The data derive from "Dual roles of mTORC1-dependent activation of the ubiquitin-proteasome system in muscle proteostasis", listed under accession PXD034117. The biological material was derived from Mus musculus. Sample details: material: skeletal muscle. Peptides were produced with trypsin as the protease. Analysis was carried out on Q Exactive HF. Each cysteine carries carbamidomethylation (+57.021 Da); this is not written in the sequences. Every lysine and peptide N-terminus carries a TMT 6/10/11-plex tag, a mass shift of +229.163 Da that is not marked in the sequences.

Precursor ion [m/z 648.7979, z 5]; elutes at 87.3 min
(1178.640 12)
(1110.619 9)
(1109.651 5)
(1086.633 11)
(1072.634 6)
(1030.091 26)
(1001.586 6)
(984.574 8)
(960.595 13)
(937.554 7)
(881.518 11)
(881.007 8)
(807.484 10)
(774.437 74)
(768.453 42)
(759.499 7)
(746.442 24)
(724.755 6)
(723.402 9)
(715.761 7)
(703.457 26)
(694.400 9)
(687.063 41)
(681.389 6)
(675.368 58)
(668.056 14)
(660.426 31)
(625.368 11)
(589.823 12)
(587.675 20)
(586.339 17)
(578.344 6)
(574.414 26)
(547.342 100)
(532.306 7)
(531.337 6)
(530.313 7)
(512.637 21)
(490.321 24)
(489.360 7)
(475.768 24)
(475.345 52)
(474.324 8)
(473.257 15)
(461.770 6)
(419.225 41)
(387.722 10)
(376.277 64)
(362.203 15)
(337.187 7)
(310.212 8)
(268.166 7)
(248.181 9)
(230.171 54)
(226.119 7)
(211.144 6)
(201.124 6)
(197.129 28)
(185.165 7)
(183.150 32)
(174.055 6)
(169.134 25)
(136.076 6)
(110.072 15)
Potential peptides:
1. NELHNLLDKPQLQGIPVLVLGNK (prob. 0.99)
Modifications: only the fixed ones
Calculated mass: 3238.9374 Da
Precursor mass error: +4.8 ppm
Explained intensity: 65%
Backbone bonds with an ion: 18 of 22
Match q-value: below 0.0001
Order taken from the database: N1-E2, P10-Q11, P16-L18
Peak labels:
m/z 110.072: immonium H
m/z 169.134: internal PV-CO
m/z 183.150: internal IP-CO
m/z 197.129: internal PV
m/z 211.144: internal IP
m/z 226.119: internal PQ
m/z 230.171: cleaved tag
m/z 268.166: internal GIP
m/z 310.212: internal IPV
m/z 362.203: b4^2
m/z 376.277: y1
m/z 419.225: b5^2
m/z 473.257: b2
m/z 475.768: b6^2
m/z 490.321: y2
m/z 512.637: b9^3
m/z 530.313: y3-NH3
m/z 532.306: b7^2
m/z 547.342: y3
m/z 586.339: b3
m/z 587.675: b11^3
m/z 589.823: b8^2
m/z 625.368: b12^3
m/z 660.426: y4
m/z 668.056: b13^3
m/z 687.063: b14^3
m/z 723.402: b4
m/z 724.755: b15^3
m/z 759.499: y5
m/z 768.453: b9^2
m/z 881.007: b11^2
m/z 937.554: b12^2
m/z 1001.586: b13^2
m/z 1030.091: b14^2
m/z 1086.633: b15^2
m/z 1178.640: b8